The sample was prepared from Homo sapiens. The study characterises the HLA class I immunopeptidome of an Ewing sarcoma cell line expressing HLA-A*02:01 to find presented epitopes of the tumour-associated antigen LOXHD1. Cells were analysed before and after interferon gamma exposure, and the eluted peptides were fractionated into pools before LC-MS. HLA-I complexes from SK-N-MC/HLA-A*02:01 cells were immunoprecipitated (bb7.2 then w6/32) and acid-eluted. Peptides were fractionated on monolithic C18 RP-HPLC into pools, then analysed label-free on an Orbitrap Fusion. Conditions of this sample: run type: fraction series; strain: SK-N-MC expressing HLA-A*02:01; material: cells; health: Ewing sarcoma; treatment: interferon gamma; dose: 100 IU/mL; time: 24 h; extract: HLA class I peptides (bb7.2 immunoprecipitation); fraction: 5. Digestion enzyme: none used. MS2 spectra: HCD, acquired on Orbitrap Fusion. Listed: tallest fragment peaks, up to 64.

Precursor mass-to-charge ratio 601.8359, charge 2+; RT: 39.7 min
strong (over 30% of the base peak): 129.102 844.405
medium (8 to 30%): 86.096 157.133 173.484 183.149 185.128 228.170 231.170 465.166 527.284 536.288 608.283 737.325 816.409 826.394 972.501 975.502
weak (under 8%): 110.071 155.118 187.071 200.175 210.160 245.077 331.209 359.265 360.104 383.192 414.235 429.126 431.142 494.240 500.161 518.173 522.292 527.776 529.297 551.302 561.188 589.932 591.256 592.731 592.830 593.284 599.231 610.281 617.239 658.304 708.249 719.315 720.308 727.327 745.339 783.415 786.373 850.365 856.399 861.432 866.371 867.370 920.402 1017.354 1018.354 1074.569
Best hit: KVADEDSVKVL, 0.99
Mods: none
Error: +1.5 ppm
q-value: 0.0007
From protein: Terminal nucleotidyltransferase 4B (TENT4B, Q8NDF8)
Residues: 202-212
Species: Homo sapiens
Neutral mass: 1201.657 Da
Marked peaks:
231.17: y2
359.27: y3
975.50: y9
1074.57: y10
228.17: b2
414.24: b4
658.30: b6
745.34: b7
844.41: b8
972.50: b9
536.29: b10²⁺
210.16: b2-H2O
727.33: b7-H2O
826.39: b8-H2O
527.28: b10-H2O²⁺
527.78: b10-NH3²⁺
200.18: a2
816.41: a8
592.83: precursor-H2O²⁺
360.10: internal DED
431.14: internal ADED
86.10: immonium L/I